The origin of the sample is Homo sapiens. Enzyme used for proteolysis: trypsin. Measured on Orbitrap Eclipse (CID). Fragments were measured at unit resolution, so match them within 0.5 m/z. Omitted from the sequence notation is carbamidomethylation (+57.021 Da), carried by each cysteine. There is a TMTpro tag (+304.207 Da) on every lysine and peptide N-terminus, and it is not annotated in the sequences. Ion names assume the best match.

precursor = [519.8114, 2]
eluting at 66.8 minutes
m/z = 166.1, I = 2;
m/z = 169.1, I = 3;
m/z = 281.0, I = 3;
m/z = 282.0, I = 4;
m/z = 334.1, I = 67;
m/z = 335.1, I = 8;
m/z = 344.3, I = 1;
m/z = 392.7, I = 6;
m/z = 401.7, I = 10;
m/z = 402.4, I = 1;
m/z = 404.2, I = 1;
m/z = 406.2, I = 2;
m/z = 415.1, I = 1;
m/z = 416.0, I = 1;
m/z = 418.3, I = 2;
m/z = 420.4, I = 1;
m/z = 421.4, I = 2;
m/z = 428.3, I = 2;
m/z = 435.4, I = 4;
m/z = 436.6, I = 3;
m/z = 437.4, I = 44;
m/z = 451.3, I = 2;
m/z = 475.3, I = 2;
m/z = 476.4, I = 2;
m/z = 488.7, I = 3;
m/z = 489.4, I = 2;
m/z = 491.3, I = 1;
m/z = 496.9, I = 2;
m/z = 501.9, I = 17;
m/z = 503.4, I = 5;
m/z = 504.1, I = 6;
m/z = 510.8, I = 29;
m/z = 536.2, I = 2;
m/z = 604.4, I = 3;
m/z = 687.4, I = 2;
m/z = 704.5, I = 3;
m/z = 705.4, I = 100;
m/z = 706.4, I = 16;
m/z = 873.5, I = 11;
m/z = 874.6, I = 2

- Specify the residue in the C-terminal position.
  It is phenylalanine (F).

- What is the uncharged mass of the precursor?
  The neutral mass is 1037.608 Da, from (m/z − 1.00728) × 2.

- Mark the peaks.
  166.1 = y1 +F; 334.1 = y3 +PA; 503.4 = b2 +VV; 604.4 = b3 +T; 705.4 = b4 +T; 873.5 = b6 +PA; 687.4 = b4-H2O; 475.3 = a2; 510.8 = parent-H2O^2; 706.4 = b4+i; 874.6 = b6+i

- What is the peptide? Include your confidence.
  VVTTPAF
Chance of being right: 98%